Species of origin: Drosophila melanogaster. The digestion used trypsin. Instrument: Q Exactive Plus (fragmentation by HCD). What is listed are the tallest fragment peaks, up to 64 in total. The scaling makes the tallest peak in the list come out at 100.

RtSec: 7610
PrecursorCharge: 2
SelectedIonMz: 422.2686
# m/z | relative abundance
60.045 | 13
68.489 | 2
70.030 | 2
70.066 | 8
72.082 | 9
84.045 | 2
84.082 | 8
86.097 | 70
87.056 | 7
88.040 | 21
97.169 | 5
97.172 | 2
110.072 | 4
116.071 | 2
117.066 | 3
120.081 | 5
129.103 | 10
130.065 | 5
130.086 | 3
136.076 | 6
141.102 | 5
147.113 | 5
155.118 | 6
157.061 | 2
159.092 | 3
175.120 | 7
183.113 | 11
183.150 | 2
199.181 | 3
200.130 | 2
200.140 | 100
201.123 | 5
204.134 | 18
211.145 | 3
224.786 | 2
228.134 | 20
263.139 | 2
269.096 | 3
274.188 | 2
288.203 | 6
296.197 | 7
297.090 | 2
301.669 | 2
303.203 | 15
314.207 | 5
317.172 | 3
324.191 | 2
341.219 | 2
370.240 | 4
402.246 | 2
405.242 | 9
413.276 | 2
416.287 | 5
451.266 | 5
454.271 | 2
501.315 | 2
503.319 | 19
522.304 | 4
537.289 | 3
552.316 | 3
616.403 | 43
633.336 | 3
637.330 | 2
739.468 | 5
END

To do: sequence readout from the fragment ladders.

The precursor at m/z 422.2686 with charge 2+ has a neutral mass of 842.523 Da.

Beginning at water plus a proton (19.018), read the y ions from the C-terminus:
y1 147.113: +128.095 = K
y2 204.134: +57.021 = G
y3 303.203: +99.069 = V
y4 416.287: +113.084 = L/I
y5 503.319: +87.032 = S
y6 616.403: +113.084 = L/I
Remaining mass between the last y ion and MH+: 227.13 = a gap that fits A + R, or L/I + N, or Q + V (order open)

b series, N-terminal end first, starting from the mass of a proton (1.007):
b2 228.134: +227.127 = a gap that fits A + R, or L/I + N, or Q + V (order open)
b3 341.219: +113.085 = L/I

These steps get as far as [gap 227.127]LSLVGK, leaving the gaps open. L stands for leucine or isoleucine, which have the same mass.

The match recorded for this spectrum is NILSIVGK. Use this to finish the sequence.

Gap 227.127 -> NI (227.127)
The peptide's calculated mass is 842.523 Da.

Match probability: 99%
Annotation:
- immonium S, 60.045
- immonium V, 72.082
- immonium K-NH3, 84.082
- immonium L/I, 86.097
- a1, 87.056
- y1-H2O, 129.103
- y1-NH3, 130.086
- y1, 147.113
- internal-LS-H2O, 183.113
- a2, 200.140
- internal-LS, 201.123
- y2, 204.134
- b2, 228.134
- internal-ILS-H2O, 296.197
- y3, 303.203
- internal-ILS, 314.207
- b3-NH3, 324.191
- b3, 341.219
- internal-LSIV, 413.276
- y4, 416.287
- y5, 503.319
- y6, 616.403